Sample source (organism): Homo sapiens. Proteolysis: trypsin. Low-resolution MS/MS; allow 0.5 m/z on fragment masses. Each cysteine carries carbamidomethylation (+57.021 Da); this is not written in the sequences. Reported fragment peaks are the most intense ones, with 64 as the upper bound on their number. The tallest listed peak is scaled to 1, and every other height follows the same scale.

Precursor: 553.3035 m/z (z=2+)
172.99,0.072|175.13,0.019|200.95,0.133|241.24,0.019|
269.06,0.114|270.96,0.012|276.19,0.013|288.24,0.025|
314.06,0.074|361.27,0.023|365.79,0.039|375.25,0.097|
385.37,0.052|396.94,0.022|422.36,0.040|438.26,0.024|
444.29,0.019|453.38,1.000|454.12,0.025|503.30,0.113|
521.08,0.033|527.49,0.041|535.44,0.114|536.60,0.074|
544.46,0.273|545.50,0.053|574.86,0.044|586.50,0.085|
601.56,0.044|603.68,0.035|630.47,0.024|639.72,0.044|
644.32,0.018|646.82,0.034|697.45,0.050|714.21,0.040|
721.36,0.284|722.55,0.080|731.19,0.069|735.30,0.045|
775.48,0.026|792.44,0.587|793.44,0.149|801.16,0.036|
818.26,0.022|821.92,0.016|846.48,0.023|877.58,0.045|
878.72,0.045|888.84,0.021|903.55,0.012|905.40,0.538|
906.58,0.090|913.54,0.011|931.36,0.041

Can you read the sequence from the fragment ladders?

Converting the precursor at m/z 553.3035 (2+) to neutral mass gives 1104.592 Da.

y ladder, read from the C-terminal end, beginning with water plus a proton (19.018):
y1 175.13: +156.11 = R
y2 288.24: +113.11 = L/I
y3 375.25: +87.01 = S
y4 503.30: +128.05 = K/Q
y(n) 721.36: +218.06 = perhaps A + F, or A + M(+15.99), or M + S (order unknown)
y(n) 792.44: +71.08 = A
y(n) 905.40: +112.96 = L/I
Going from the last y ion to the whole peptide (MH+): 200.20 = perhaps A + E, or L/I + S, or T + V (order unknown)

Reading the b ions from the N-terminus, with a proton (1.007) as the start:
b2 200.95: +199.94 = perhaps A + E, or L/I + S, or T + V (order unknown)
b3 314.06: +113.11 = L/I
b4 385.37: +71.31 = A
b6 731.19: +345.82 = perhaps C(+57.02) + W (order unknown)
b7 818.26: +87.07 = S
b8 931.36: +113.10 = L/I
From: last b ion; to: whole peptide (MH+ - H2O); difference: 156.23 = R

The steps fix <199.94>LA<218.06>(K/Q)SLR, where a mass stands for residues that they leave open. Mass does not tell L from I, so L stands for either.

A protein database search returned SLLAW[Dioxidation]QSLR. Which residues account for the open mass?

199.94 Da is SL, whose residues add up to 200.116.
218.06 Da is W[Dioxidation], whose residues add up to 218.069.
Total: 1104.593 Da calculated, 1104.592 Da from the precursor.

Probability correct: 0.90
Peak identities: 453.38 y7 2+ | 792.44 y6 | 905.40 y7 | 721.36 y5 | 544.46 p-H2O 2+ | 793.44 y6 13C | 200.95 b2 | 503.30 y4 | 375.25 y3 | 906.58 y7 13C | 722.55 y5 13C | 314.06 b3 | 172.99 a2 | 731.19 b6 | 385.37 b4 | 931.36 b8 | 714.21 b6-NH3 | 288.24 y2 | 361.27 y5 2+ | 818.26 b7 | 175.13 y1 | 913.54 b8-H2O